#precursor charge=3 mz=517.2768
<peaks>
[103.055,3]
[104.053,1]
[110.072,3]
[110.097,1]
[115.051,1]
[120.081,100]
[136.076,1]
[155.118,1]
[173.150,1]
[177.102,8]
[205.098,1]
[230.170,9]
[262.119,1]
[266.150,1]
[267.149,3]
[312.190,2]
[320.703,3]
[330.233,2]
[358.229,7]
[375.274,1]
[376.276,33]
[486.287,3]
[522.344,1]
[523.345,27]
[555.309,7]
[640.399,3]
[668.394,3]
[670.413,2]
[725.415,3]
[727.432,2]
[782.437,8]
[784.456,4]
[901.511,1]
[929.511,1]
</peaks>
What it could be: {"(+229.16)-QQS(+79.97)LGGFFK(+229.16)": "99%"}
Modifications: a TMT 6/10/11-plex tag on the N-terminus, phosphorylation on S3 and a TMT 6/10/11-plex tag on K9; Elemental formula: C63[13C]8H111N14[15N]2O20P; Precursor mass error: -1.4 ppm; Bonds covered: 7 of 8; Source protein: Breast carcinoma-amplified sequence 1 (BCAS1, O75363); Residues: 550-558
Ion assignments: y1 at 376.28 | y2 at 523.35 | y3 at 670.41 | y4 at 727.43 | y5 at 784.46 | b1 at 358.23 | b2 at 486.29 | b3-H3PO4 at 555.31 | b4-H3PO4 at 668.39 | b5-H3PO4 at 725.42 | b6-H3PO4 at 782.44 | b7-H3PO4 at 929.51 | a1 at 330.23 | int GG at 115.05 | int GF-CO at 177.10 | int GF at 205.10 | int GGF at 262.12 | F immonium at 120.08 | intact tag at 230.17

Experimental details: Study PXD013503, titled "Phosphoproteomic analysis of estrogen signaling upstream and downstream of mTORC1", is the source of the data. Sample organism: Homo sapiens. Experimental condition: strain: MCF-7; material: cells; mixed conditions: estrogen; estrogen plus rapamycin. Data were collected on Q Exactive.